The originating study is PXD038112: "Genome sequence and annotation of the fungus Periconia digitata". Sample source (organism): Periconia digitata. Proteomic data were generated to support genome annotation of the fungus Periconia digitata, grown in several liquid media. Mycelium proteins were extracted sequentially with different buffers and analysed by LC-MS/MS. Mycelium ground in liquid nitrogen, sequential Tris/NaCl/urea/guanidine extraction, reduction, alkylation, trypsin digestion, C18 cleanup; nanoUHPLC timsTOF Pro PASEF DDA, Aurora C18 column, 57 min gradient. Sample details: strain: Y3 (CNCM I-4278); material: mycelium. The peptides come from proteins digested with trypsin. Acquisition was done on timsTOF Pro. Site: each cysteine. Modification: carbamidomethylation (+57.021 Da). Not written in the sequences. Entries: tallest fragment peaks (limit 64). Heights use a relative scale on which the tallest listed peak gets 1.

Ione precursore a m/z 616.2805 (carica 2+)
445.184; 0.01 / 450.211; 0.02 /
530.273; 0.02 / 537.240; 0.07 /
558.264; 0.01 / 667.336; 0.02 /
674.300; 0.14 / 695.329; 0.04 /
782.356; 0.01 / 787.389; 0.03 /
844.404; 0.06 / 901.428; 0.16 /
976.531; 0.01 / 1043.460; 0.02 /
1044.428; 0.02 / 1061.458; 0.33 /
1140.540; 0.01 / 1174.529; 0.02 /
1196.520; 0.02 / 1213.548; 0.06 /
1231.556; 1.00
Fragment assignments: 1231.556 [prec]; 1061.458 [y10]; 901.428 [y9]; 674.300 [y6]; 537.240 [y5]; 844.404 [y8]; 695.329 [b7]; 787.389 [y7]; 530.273 [a6]; 1044.428 [y10-NH3]; 1043.460 [y10-H2O]; 1174.529 [y11]; 450.211 [y4]; 445.184 [b5]; 558.264 [b6]; 782.356 [b8]
Proposed peptide: GLCGGIHSGMSR (confidence 99%)
Modifications: only the fixed ones
Molecular formula: C48H82N18O16S2
Calculated mass: 1230.5598 Da
Precursor mass error: -10.8 ppm
Intensity explained: 94%
Bonds covered: 8 of 11
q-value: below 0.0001
From protein: ATP synthase subunit gamma (PDIGIT_LOCUS2127, A0A9W4U644)
Species: Periconia digitata
Neutral mass: 1230.546 Da
Residues the ladder does not order: G9-R12